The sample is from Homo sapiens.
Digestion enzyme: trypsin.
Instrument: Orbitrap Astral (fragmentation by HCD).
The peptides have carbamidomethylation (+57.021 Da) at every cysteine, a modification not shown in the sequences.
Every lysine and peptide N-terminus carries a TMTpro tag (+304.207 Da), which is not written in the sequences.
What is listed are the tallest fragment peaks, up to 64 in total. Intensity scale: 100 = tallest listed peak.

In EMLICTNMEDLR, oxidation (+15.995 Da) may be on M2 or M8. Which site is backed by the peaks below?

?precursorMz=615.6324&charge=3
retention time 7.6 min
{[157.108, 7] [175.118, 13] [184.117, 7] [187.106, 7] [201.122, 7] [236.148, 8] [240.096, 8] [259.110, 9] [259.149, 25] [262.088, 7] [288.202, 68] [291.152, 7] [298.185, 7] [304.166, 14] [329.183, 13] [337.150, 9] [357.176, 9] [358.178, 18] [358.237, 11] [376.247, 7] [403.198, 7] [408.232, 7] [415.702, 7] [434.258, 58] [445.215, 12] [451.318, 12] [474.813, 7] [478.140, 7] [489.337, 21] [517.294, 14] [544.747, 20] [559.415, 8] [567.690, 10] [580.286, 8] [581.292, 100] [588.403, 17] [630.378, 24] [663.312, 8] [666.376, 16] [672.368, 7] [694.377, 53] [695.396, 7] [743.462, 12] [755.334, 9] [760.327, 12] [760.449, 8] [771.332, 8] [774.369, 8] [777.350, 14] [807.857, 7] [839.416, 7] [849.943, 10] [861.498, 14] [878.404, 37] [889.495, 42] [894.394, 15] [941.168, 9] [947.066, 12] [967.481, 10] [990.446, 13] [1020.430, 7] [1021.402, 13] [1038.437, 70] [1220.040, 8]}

It is on M2, making the peptide EM(+15.99)LICTNMEDLR. The assignment to M2 agrees with b2+ at 581.292, b3+ at 694.377 and y8+ at 1038.437, while the assignment to M8 does not.

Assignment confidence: high
Assigned peaks: 157.108 y1-H2O+; 175.118 y1+; 262.088 internal CT; 288.202 y2+; 434.258 b1+; 517.294 b2-CH4SO+; 581.292 b2+; 630.378 b3-CH4SO+; 663.312 y5+; 666.376 a3+; 694.377 b3+; 743.462 b4-CH4SO+; 760.327 y6-NH3+; 777.350 y6+; 878.404 y7+; 967.481 b5+; 1020.430 y8-H2O+; 1021.402 y8-NH3+; 1038.437 y8+